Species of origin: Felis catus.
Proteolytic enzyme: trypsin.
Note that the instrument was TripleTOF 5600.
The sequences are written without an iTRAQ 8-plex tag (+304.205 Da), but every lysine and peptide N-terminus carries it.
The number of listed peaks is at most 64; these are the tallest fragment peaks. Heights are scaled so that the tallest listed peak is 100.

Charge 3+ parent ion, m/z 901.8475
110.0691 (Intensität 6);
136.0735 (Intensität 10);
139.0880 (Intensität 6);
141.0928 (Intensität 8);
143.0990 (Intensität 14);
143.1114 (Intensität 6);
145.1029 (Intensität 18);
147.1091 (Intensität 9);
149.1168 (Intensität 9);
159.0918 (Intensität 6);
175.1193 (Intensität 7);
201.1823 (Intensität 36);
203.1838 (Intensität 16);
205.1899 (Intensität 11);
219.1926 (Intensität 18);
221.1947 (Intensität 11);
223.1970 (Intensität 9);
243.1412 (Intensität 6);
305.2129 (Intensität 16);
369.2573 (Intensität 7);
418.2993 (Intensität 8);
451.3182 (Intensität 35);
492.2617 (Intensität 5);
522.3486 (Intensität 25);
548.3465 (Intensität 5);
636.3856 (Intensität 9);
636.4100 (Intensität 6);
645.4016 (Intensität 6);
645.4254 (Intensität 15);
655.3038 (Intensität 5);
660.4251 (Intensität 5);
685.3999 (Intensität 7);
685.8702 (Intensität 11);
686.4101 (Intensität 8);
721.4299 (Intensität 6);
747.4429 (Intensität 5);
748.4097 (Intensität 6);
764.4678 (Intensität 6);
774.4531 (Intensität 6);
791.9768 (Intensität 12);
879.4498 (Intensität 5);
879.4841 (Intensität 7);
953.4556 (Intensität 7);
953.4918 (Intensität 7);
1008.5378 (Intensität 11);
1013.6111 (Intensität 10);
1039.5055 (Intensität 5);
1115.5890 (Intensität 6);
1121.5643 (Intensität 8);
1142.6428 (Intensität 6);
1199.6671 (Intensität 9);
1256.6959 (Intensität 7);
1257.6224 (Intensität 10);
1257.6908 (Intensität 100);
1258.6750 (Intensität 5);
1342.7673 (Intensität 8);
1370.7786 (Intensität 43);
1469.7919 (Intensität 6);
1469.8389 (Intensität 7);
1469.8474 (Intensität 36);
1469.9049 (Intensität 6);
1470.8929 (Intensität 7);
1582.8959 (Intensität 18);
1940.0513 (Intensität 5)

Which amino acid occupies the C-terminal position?
Lysine [K].

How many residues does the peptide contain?
The peptide is 15 residues long.

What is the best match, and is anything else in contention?
KFEEDLVLLEDQNAK
Estimated probability: 99%

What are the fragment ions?
whole tag 305.2129; b1(2+) 369.2573; y1 451.3182; y2 522.3486; y3 636.4100; y4-NH3 747.4429; y4 764.4678; b8(2+) 791.9768; y5 879.4841; y6 1008.5378; b3 1013.6111; b5 1257.6908; b6 1370.7786; b7 1469.8474; b11 1940.0513

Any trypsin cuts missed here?
Missed sites: 1, after K1.

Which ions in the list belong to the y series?
y1, y2, y3, y4, y5 and y6.

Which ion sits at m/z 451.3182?
The peak at m/z 451.3182 belongs to y1, i.e. the last residue (K), charge 1+.

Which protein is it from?
Myosin heavy chain 14 (MYH14, A0ABI8A7B1), residues 950 to 964.